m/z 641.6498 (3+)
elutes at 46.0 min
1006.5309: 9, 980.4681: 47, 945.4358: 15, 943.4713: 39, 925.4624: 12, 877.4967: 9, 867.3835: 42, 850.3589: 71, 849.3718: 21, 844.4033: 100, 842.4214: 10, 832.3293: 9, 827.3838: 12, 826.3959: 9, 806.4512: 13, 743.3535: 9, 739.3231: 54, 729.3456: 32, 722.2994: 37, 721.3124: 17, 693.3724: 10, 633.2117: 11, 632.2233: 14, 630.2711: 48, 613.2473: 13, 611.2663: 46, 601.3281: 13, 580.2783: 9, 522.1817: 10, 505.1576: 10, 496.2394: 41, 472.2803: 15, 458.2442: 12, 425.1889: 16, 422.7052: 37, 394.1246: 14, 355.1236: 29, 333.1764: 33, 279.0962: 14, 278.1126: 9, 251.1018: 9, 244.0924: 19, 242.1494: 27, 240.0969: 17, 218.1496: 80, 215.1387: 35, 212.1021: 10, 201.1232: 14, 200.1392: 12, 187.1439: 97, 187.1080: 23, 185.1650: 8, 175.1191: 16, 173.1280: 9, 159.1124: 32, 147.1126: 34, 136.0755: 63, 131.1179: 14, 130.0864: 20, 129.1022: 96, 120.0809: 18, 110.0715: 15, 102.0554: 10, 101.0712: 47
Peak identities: 147.1126 -> y1 +K | 218.1496 -> y2 +A | 333.1764 -> y3 +D | 496.2394 -> y4 +Y | 611.2663 -> y5 +D | 739.3231 -> y6 +Q | 867.3835 -> y7 +Q | 980.4681 -> y8 +L | 215.1387 -> b2 +TL | 472.2803 -> b4 +KE | 844.4033 -> b7 +EQD | 422.7052 -> b7^2+ | 943.4713 -> b8 +V | 129.1022 -> y1-18 | 130.0864 -> y1-17 | 200.1392 -> y2-18 | 201.1232 -> y2-17 | 721.3124 -> y6-18 | 722.2994 -> y6-17 | 849.3718 -> y7-18 | 850.3589 -> y7-17 | 425.1889 -> y7-18^2+ | 826.3959 -> b7-18 | 827.3838 -> b7-17 | 925.4624 -> b8-18 | 187.1439 -> a2 | 242.1494 -> internal LQ | 244.0924 -> internal QD | 251.1018 -> internal DY-28 | 279.0962 -> internal DY | 394.1246 -> internal DYD | 522.1817 -> internal QDYD | 101.0712 -> Imm-Q | 102.0554 -> Imm-E | 136.0755 -> Imm-Y
Putative IDs:
- TLKEEQDVLQQDYDAK (prob. 0.99)
Chemical formula: C82H131N21O32 | Error: +0.3 ppm | Neutral mass: 1921.928 Da | Residues whose order the peaks leave open: T1-L2, K3-E4, E5-D7

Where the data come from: Sample: Drosophila melanogaster. The protein sample was treated with trypsin for digestion. Instrument and fragmentation method: Q Exactive, HCD.